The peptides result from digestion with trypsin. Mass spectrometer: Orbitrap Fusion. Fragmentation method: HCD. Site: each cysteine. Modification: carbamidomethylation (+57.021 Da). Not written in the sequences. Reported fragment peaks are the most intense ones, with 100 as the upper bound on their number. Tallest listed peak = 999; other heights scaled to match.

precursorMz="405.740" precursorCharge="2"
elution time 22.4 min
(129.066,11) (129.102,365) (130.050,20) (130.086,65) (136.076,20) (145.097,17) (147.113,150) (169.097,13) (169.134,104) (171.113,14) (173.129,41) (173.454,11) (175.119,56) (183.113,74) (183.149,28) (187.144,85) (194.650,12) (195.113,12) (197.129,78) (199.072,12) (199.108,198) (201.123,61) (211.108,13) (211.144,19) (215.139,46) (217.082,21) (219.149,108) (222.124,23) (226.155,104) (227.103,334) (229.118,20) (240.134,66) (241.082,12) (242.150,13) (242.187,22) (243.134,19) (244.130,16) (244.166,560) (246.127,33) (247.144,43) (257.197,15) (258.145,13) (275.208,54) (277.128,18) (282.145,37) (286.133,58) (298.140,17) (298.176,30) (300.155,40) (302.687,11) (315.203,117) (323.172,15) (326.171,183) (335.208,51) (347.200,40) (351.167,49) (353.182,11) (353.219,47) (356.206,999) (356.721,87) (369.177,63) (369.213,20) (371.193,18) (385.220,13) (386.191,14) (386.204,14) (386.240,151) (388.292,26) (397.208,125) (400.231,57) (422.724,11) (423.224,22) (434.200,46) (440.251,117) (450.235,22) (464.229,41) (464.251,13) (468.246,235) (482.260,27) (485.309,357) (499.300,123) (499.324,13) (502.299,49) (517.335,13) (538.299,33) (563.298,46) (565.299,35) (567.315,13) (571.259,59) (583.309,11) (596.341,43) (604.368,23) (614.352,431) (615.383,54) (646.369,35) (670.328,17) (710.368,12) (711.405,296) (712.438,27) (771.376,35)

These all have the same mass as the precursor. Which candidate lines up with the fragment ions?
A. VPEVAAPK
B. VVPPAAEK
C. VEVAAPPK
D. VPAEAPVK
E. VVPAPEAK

It is A, VPEVAAPK. Series b and y, matched ions: 11 for A, 4 for B, 7 for C, 8 for D and 4 for E.

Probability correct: 99%
What each peak is: 147.113 (y1 +K), 244.166 (y2 +P), 315.203 (y3 +A), 386.240 (y4 +A), 485.309 (y5 +V), 614.352 (y6 +E), 711.405 (y7 +P), 356.206 (y7 2+), 197.129 (b2 +VP), 326.171 (b3 +E), 567.315 (b6 +VAA), 129.102 (y1-H2O), 130.086 (y1-NH3), 226.155 (y2-H2O), 369.213 (y4-NH3), 596.341 (y6-H2O), 347.200 (y7-H2O 2+), 169.134 (a2), 298.176 (a3), 169.097 (int. AP), 171.113 (int. VA), 199.108 (int. PE-CO), 201.123 (int. EV-CO), 211.108 (int. EV-H2O), 227.103 (int. PE), 229.118 (int. EV), 240.134 (int. AAP), 242.150 (int. VAA), 282.145 (int. EVA-H2O), 300.155 (int. EVA), 371.193 (int. EVAA), 397.208 (int. PEVA), 468.246 (int. PEVAA), 565.299 (int. PEVAAP)